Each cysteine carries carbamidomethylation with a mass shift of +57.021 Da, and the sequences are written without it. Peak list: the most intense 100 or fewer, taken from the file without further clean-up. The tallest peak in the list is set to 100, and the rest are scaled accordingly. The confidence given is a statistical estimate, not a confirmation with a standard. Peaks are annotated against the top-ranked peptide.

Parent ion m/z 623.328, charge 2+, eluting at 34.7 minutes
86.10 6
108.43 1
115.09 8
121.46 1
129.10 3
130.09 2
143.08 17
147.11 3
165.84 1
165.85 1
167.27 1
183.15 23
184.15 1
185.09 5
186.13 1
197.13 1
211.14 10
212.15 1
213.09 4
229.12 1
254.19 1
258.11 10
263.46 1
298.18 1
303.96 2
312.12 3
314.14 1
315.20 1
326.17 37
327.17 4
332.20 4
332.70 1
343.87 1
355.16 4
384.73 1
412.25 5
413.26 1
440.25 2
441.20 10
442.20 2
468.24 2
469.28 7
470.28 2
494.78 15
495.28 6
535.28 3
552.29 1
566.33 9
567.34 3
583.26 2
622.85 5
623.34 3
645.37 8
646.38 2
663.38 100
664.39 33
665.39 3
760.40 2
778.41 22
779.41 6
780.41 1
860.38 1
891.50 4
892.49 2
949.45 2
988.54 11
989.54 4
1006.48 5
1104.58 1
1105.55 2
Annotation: y7 = 663.38, internal DPI = 326.17, y7 isotope = 664.39, internal PI-CO = 183.15, y8 = 778.41, b2 = 143.08, y10 2+ = 494.78, y10 = 988.54, internal PI = 211.14, b3 = 258.11, internal DPID = 441.20, y6 = 566.33, a2 = 115.09, y5 = 469.28, y8 isotope = 779.41, imm(L/I) = 86.10, y10 2+ isotope = 495.28, y4 = 412.25, internal DP-CO = 185.09, internal DP = 213.09, b4 = 355.16, internal DPI isotope = 327.17, y10 isotope = 989.54, y9 = 891.50, y7 2+ = 332.20, y7 2nd isotope = 665.39, y1 = 147.11, y1-H2O = 129.10, y6 isotope = 567.34, b6 = 583.26, a5 = 440.25, y1-NH3 = 130.09, y8-H2O = 760.40, y5 isotope = 470.28, internal DPID isotope = 442.20, b5 = 468.24, y4 isotope = 413.26, internal PI isotope = 212.15, y3 = 315.20, y7 2+ isotope = 332.70, y3-NH3 = 298.18, y8 2nd isotope = 780.41, y11 2+ = 552.29, internal ID = 229.12, internal PI-CO isotope = 184.15
What it could be:
  AADPIDPPGPPAK (99%)
Modified residues: none; Elemental formula: C56H88N14O18; Theoretical neutral mass: 1244.6401 Da; Share of listed intensity explained: 89%; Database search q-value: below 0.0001; Residues whose order the peaks leave open: P11-A12

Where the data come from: The sample originates from Mus musculus. The peptides come from proteins digested with trypsin. Measured on Q Exactive HF (HCD).